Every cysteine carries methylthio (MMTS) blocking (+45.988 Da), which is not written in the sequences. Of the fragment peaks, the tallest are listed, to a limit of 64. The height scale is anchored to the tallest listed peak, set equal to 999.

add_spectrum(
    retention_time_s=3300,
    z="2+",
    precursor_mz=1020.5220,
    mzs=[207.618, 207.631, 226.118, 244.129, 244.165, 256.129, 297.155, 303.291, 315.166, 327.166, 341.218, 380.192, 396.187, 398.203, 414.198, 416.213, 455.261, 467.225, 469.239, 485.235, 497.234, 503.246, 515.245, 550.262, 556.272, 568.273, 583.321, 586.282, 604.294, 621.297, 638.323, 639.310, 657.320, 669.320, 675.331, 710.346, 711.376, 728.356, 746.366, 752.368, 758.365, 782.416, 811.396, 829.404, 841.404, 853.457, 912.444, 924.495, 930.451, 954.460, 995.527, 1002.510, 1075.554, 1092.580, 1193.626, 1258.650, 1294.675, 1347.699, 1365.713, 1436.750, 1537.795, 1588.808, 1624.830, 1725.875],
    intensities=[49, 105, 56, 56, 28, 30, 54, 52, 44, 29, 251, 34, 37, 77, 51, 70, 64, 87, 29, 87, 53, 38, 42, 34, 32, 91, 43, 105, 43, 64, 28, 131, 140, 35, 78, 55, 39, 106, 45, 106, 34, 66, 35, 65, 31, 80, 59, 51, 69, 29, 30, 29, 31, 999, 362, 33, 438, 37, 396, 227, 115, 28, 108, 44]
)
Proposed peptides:
1) AATATSTAATTPAAAAQQNPPK (0.99)
Mods: none
Error: +0.5 ppm
Matched intensity: 76%
Cleavages seen: 18 of 21
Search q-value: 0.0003
Taxon: Mus musculus
Cleavage: one end was not made by the enzyme
Order not fixed by the main ion series: A1-T3, P21-K22
Ion assignments: 226.118 [b3-H2O], 244.129 [b3], 244.165 [y2], 297.155 [b4-H2O], 315.166 [b4], 341.218 [y3], 398.203 [b5-H2O], 416.213 [b5], 455.261 [y4], 485.235 [b6-H2O], 503.246 [b6], 583.321 [y5], 586.282 [b7-H2O], 604.294 [b7], 657.320 [b8-H2O], 675.331 [b8], 711.376 [y6], 728.356 [b9-H2O], 746.366 [b9], 782.416 [y7], 829.404 [b10-H2O], 853.457 [y8], 924.495 [y9], 930.451 [b11-H2O], 995.527 [y10], 1075.554 [y11-NH3], 1092.580 [y11], 1193.626 [y12], 1294.675 [y13], 1347.699 [y14-H2O], 1365.713 [y14], 1436.750 [y15], 1537.795 [y16], 1624.830 [y17], 1725.875 [y18]

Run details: The sample was prepared from Mus musculus. Conditions of this sample: strain: TSGFP trophoblast stem cell line; material: trophoblast stem cells; genotype: Tbl1x-3xFlag overexpression; treatment: PD0325901; dose: 3 µM; extract: anti-FLAG co-immunoprecipitation of nuclear extract, on-bead digest; method: Q Exactive HF. Protein digestion was performed with trypsin. Note that fragmentation was by HCD.